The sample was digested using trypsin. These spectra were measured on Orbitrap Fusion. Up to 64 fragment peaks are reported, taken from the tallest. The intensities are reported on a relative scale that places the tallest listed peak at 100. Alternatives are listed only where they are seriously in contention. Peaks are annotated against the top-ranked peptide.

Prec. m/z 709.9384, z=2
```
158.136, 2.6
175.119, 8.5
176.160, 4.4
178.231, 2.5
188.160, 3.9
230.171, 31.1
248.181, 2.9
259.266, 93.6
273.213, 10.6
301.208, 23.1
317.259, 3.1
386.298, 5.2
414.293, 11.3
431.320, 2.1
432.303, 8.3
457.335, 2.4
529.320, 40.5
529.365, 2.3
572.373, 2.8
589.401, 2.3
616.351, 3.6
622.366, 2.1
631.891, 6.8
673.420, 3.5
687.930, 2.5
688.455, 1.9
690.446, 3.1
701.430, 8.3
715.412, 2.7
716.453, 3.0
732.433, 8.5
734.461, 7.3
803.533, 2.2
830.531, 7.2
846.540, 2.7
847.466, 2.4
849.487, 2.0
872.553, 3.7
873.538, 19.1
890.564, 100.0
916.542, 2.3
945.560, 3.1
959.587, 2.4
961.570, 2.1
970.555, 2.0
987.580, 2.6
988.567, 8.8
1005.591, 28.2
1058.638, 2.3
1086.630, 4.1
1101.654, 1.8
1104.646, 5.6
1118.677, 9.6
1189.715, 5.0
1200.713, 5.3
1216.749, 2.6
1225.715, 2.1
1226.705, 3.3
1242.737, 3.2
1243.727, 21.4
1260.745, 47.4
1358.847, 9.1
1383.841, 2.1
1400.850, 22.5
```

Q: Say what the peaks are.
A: 175.119 y1 +R | 589.401 y3 +GK(+229.16) | 690.446 y4 +T | 803.533 y5 +L | 890.564 y6 +S | 1005.591 y7 +N(+0.98) | 1118.677 y8 +L | 301.208 b1 +(+229.16)-A | 414.293 b2 +L | 529.320 b3 +N(+0.98) | 616.351 b4 +S | 572.373 y3-NH3 | 673.420 y4-NH3 | 872.553 y6-H2O | 873.538 y6-NH3 | 987.580 y7-H2O | 988.567 y7-NH3 | 1101.654 y8-NH3 | 273.213 a1 | 386.298 a2 | 701.430 precursor-NH3²⁺ | 230.171 whole tag

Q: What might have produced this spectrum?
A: (+229.16)-ALN(+0.98)SLTGK(+229.16)R
Probability: 0.99

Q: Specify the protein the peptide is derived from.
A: Small ribosomal subunit protein uS3 (rpsC, P21465), residues 89 to 97.